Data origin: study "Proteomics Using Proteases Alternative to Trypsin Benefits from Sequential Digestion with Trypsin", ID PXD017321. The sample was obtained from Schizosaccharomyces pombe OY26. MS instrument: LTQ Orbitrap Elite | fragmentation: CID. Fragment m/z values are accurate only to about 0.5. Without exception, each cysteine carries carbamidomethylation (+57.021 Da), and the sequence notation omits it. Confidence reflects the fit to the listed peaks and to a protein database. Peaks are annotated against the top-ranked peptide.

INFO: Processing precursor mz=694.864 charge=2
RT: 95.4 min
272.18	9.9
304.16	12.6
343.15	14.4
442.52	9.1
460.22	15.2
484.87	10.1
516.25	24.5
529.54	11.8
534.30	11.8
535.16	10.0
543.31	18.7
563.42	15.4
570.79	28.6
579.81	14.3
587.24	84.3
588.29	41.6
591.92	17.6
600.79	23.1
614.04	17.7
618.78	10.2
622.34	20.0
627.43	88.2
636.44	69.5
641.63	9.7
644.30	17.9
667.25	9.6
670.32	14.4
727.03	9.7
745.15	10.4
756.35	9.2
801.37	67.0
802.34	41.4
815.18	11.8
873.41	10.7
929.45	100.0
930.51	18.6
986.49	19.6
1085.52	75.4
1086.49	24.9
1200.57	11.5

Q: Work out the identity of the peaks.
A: y3 +DAV (304.16); y5 +GV (460.22); y6 +Q (588.29); y9 +ATL (873.41); b2 +DR (272.18); b4 +ML (516.25); b5 +A (587.24); b7 +TL (801.37); b8 +Q (929.45); b10 +GV (1085.52); b10(2+) (543.31); b11 +D (1200.57); b11(2+) (600.79); b12(2+) +A (636.44); b6-18 (670.32); y10 or b9 (986.49); b8 13C (930.51); b10 13C (1086.49)

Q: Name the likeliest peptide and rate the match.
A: DRMLATLQGVDAV
Match confidence: 99%
Lower-ranked matches: n/a

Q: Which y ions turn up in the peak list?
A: y3, y5, y6 and y9.

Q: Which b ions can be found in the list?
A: b2, b4, b5, b7, b8, b10, b11 and b12.

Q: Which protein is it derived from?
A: ATP-dependent 6-phosphofructokinase (pfk1, O42938), residues 489 to 501.

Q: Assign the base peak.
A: It is b8 at m/z 929.45: the first 8 residues (DRMLATLQ), charge 1+.